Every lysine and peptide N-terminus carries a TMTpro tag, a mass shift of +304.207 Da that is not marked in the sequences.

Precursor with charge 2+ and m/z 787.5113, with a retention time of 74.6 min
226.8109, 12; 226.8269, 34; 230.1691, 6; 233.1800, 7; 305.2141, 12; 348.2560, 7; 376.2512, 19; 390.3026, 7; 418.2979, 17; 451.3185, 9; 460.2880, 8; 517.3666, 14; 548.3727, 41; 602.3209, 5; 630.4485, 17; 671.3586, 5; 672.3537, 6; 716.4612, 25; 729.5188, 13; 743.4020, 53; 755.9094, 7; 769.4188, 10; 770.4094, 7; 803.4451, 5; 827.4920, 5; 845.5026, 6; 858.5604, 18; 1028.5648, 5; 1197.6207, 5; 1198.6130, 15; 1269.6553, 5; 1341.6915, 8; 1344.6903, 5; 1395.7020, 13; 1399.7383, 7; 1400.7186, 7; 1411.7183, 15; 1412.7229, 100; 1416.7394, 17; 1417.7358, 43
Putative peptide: LVLVEPAPK
How sure: 0.99
Calculated monoisotopic mass: 1573.0100 Da
Precursor mass error: -1.2 ppm
Matched intensity: 30%
Bonds covered: 7 of 8
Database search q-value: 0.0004
Measured neutral mass: 1573.008 Da
Labelled peaks: 451.3185 y1, 548.3727 y2, 716.4612 y4, 845.5026 y5, 418.2979 b1, 517.3666 b2, 630.4485 b3, 729.5188 b4, 858.5604 b5, 827.4920 y5-H2O, 390.3026 a1, 305.2141 whole tag

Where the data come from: Sample source (organism): Bdellovibrio bacteriovorus HD100. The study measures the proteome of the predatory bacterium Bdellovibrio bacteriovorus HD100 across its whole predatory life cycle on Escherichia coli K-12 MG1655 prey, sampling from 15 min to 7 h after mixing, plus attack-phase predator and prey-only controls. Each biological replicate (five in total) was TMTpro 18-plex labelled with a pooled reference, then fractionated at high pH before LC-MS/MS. Conditions of this sample: strain: HD100 and K-12 MG1655; material: cell pellet; genotype: wild type; medium: Ca/HEPES buffer. The proteins had been digested by trypsin. Source instrument: Orbitrap Fusion Lumos.